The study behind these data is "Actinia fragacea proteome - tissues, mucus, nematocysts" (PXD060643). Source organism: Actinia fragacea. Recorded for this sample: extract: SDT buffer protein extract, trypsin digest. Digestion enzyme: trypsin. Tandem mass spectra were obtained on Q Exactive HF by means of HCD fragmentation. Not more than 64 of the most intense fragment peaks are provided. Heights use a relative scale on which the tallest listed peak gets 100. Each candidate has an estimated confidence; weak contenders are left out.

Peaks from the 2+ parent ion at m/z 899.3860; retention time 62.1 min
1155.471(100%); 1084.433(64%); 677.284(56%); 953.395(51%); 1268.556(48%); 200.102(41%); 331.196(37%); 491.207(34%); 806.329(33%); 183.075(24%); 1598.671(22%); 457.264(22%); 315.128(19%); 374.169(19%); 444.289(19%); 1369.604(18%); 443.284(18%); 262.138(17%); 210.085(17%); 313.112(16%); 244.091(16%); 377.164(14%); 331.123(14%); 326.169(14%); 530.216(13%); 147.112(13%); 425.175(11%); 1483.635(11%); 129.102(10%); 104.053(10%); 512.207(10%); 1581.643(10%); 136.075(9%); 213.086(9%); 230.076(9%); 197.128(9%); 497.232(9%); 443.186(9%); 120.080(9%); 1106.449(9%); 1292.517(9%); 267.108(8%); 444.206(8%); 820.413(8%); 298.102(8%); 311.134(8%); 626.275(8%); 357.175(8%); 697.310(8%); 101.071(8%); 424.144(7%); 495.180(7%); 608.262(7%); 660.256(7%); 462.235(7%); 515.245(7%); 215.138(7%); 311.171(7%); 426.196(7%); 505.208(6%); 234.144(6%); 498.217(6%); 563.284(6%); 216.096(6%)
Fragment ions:
mz,ion
147.112,y1
262.138,y2
377.164,y3
491.207,y4
677.284,y5
806.329,y6
953.395,y7
1084.433,y8
1155.471,y9
1268.556,y10
1369.604,y11
1483.635,y12
1598.671,y13
200.102,b2
315.128,b3
530.216,b5
129.102,y1-H2O
660.256,y5-NH3
1581.643,y13-NH3
183.075,b2-NH3
298.102,b3-NH3
512.207,b5-H2O
626.275,b6-NH3
697.310,b7-NH3
197.128,internal TL-H2O
215.138,internal TL
216.096,internal NT
230.076,internal DN
244.091,internal QD
313.112,internal DNT-H2O
331.123,internal DNT
444.206,internal DNTL
101.071,Imm-Q
104.053,Imm-M
120.080,Imm-F
Top hit: AQDNTLAMFEWNDDK
Match confidence: very high
Modified residues: none | Error: -5.6 ppm | Matched intensity: 70% | Source protein: Acidic mammalian chitinase-like (LOC116307680, A0A6P8J1N3) | Location: 59-73 | Precursor neutral mass: 1796.757 Da | Termini: one end was not made by the enzyme | Residues whose order the peaks leave open: A1-Q2